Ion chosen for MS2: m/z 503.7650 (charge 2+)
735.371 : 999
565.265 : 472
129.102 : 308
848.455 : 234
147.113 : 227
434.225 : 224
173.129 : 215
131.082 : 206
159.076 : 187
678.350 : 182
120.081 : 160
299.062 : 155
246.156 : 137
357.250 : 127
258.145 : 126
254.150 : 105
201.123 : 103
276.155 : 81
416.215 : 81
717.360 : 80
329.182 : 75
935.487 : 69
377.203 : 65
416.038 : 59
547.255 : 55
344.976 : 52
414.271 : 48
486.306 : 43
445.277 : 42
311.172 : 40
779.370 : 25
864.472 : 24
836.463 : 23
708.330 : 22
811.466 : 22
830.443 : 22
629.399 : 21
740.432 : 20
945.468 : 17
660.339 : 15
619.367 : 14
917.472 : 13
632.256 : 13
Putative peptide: ASLGIMGTEK
Chance of being right: 99%
Also possible: none in contention
Modified residues: none
Molecular formula: C42H75N11O15S
Intensity explained: 80%
Backbone bonds with an ion: 9 of 9
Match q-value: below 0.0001
From protein: Bifunctional 3'-5' exonuclease/ATP-dependent helicase WRN (WRN, Q14191)
Residues: 925-934
Observed mass: 1005.515 Da
Peaks accounted for:
735.371 : 999 y7
565.265 : 472 y5
129.102 : 308 y1-H2O
848.455 : 234 y8
147.113 : 227 y1
434.225 : 224 y4
173.129 : 215 internal SL-CO
131.082 : 206 a2
159.076 : 187 b2
678.350 : 182 y6
120.081 : 160 unassigned
299.062 : 155 unassigned
246.156 : 137 unassigned
357.250 : 127 unassigned
258.145 : 126 y2-H2O
254.150 : 105 b3-H2O
201.123 : 103 internal SL
276.155 : 81 y2
416.215 : 81 y4-H2O
717.360 : 80 y7-H2O
329.182 : 75 b4
935.487 : 69 y9
377.203 : 65 y3
416.038 : 59 unassigned
547.255 : 55 y5-H2O
344.976 : 52 unassigned
414.271 : 48 unassigned
486.306 : 43 unassigned
445.277 : 42 unassigned
311.172 : 40 b4-H2O
779.370 : 25 unassigned
864.472 : 24 unassigned
836.463 : 23 unassigned
708.330 : 22 unassigned
811.466 : 22 unassigned
830.443 : 22 y8-H2O
629.399 : 21 unassigned
740.432 : 20 unassigned
945.468 : 17 unassigned
660.339 : 15 y6-H2O
619.367 : 14 unassigned
917.472 : 13 y9-H2O
632.256 : 13 unassigned

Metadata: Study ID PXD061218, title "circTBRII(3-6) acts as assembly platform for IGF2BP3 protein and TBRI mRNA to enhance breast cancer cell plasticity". The sample under study is from Homo sapiens. Proteins were subjected to digestion with trypsin. Acquired on Orbitrap Exploris 480 with HCD.